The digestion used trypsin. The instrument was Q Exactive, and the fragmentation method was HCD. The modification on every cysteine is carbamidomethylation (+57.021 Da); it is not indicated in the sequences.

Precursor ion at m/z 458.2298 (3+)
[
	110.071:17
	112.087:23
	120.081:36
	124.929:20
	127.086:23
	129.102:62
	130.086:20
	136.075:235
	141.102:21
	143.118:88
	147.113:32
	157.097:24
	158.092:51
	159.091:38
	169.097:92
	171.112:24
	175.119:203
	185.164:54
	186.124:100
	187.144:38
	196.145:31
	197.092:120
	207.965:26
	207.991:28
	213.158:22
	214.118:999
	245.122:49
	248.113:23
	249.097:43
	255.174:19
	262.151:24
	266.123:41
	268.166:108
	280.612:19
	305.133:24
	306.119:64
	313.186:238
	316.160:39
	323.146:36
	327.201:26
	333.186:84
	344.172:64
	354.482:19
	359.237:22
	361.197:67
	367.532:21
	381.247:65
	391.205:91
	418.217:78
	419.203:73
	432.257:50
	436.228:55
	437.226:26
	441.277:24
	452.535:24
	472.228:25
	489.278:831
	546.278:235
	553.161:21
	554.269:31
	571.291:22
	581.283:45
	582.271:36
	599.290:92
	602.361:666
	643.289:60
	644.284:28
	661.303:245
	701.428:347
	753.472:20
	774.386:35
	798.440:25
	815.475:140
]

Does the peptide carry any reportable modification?
Modifications to report: none.

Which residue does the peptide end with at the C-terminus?
Arginine, i.e. R.

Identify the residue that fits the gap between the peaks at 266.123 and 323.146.
Difference 57.023, in line with glycine (G) (residue mass 57.021).

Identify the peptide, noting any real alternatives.
QHGLYIDGQWR - almost certain, 99%

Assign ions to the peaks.
  175.119 y1
  361.197 y2
  546.278 y4
  661.303 y5
  774.386 y6
  266.123 b2
  323.146 b3
  436.228 b4
  599.290 b5
  158.092 y1-NH3
  344.172 y2-NH3
  472.228 y3-NH3
  643.289 y5-H2O
  644.284 y5-NH3
  248.113 b2-H2O
  249.097 b2-NH3
  305.133 b3-H2O
  306.119 b3-NH3
  418.217 b4-H2O
  419.203 b4-NH3
  581.283 b5-H2O
  582.271 b5-NH3
  110.071 H immonium
  112.087 R-NH3 immonium
  136.075 Y immonium
  159.091 W immonium